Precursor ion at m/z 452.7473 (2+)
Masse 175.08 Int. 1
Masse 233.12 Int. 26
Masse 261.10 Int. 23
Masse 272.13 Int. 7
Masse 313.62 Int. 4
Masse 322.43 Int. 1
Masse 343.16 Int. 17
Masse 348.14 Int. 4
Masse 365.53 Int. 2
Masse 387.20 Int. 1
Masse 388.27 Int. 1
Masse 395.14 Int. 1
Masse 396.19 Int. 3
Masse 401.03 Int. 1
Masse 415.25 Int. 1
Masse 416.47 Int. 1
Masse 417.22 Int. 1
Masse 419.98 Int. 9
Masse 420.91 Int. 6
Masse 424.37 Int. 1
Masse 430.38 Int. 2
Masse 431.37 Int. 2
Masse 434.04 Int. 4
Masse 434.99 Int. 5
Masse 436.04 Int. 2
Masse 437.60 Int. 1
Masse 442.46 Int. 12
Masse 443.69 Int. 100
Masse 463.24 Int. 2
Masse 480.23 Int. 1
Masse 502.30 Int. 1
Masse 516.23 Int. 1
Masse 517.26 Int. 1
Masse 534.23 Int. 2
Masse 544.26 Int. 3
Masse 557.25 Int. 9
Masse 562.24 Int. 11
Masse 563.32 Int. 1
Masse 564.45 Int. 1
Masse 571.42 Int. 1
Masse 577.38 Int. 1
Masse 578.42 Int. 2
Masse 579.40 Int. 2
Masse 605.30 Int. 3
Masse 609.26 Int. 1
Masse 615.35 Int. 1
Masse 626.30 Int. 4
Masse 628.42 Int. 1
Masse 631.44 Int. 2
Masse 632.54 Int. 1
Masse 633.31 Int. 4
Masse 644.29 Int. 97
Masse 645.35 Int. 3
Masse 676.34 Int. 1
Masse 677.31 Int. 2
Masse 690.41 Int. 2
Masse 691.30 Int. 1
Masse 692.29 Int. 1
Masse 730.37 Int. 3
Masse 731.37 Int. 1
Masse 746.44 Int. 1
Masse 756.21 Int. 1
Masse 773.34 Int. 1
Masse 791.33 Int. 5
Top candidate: LFSDVAPR (99%)
Formula: C41H65N11O12 | Precursor error: -1.5 ppm | Matched intensity: 79% | Bond coverage: 7 of 7 | Neutral mass: 903.480 Da | Residues whose order the peaks leave open: none
Assignments: 233.12 a2, 261.10 b2, 272.13 y2, 313.62 y6-H2O^2, 343.16 y3, 348.14 b3, 396.19 y7^2, 443.69 p-H2O^2, 463.24 b4, 534.23 a5, 544.26 b5-H2O, 557.25 y5, 562.24 b5, 563.32 b5 iso1, 605.30 a6, 626.30 y6-H2O, 633.31 b6, 644.29 y6, 645.35 y6 iso1, 730.37 b7, 731.37 b7 iso1, 791.33 y7

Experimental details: Digestion enzyme: trypsin. Mass spectrometer LTQ Orbitrap Velos, fragmentation CID. Fragment masses are of low resolution, good to about 0.5 m/z.